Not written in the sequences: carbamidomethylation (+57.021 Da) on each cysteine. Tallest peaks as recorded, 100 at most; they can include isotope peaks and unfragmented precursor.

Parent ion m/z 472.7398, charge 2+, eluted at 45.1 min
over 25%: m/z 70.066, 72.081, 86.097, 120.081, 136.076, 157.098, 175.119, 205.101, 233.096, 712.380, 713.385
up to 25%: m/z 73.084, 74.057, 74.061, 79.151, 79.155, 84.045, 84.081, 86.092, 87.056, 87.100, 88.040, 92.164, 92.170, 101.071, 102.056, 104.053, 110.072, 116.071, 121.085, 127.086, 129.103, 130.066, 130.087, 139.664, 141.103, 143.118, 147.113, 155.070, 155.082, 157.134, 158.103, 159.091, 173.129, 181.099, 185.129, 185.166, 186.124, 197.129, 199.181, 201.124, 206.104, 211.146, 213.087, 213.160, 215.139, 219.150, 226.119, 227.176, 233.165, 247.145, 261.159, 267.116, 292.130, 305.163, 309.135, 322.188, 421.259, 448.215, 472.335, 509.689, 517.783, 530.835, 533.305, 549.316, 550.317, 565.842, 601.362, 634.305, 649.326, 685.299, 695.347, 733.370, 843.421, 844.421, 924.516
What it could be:
- TMYQVFR	0.99
Chemical formula: C43H65N11O11S | Error: +6.8 ppm | Bonds covered: 6 of 6 | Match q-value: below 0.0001 | From protein: Long-chain-fatty-acid--CoA ligase 6 (Acsl6, Q91WC3) | Position in protein: 91-97 | Protein's organism: Mus musculus | Stretches of unproven order: none
Fragment assignments: 175.119: y1, 322.188: y2, 421.259: y3, 549.316: y4, 712.380: y5, 843.421: y6, 233.096: b2, 305.163: y2-NH3, 695.347: y5-NH3, 74.061: a1, 205.101: a2, 72.081: imm(V), 84.045: imm(Q-NH3), 101.071: imm(Q), 104.053: imm(M), 120.081: imm(F), 136.076: imm(Y), 73.084: imm(V) isotope, 121.085: imm(F) isotope, 206.104: a2 isotope, 550.317: y4 isotope, 713.385: y5 isotope, 844.421: y6 isotope

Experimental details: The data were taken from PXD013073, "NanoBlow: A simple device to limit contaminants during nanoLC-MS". Species of origin: Mus musculus. Experimental condition: material: brain tryptic digest; dose: 100 ng peptide injected. Protein cleavage by trypsin. Instrument: Q Exactive, HCD.